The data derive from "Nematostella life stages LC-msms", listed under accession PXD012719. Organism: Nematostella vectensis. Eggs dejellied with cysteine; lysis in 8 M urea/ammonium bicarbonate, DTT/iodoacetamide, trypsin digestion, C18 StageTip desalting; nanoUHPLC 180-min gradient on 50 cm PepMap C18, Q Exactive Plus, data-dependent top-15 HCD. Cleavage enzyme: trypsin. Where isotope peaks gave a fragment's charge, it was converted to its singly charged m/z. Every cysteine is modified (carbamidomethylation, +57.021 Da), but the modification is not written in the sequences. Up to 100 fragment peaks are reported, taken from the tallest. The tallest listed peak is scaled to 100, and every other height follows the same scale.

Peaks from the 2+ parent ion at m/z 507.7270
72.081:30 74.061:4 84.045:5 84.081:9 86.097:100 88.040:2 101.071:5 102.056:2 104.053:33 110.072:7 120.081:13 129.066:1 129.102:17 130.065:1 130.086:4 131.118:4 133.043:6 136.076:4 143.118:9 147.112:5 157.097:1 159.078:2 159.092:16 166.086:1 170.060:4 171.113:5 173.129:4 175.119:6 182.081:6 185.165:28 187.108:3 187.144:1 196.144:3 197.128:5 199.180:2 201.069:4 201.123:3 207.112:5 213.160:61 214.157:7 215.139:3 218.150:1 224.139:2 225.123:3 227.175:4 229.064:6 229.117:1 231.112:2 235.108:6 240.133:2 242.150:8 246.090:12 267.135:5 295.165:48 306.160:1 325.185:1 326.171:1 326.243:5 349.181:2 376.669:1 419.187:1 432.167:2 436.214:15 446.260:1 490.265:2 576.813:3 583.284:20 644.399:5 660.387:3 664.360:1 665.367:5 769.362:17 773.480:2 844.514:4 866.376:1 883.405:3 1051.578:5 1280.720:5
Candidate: MNWFSSSR, probability 0.99
PTMs: none
Chemical formula: C44H63N13O13S
Calculated mass: 1013.4389 Da
Precursor error: +0.5 ppm
Share of listed intensity explained: 23%
Bond coverage: 6 of 7
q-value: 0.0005
Measured neutral mass: 1013.439 Da
Residues whose order the peaks leave open: none
Peak identities: 104.053 = immonium M, 583.284 = y_5, 769.362 = y_6, 159.092 = immonium W, 436.214 = y_4, 120.081 = immonium F, 246.090 = b_2, 175.119 = y_1, 229.064 = b_2-17, 883.405 = y_7, 432.167 = b_3, 349.181 = y_3, 376.669 = y_6-17^2, 419.187 = y_4-17, 866.376 = y_7-17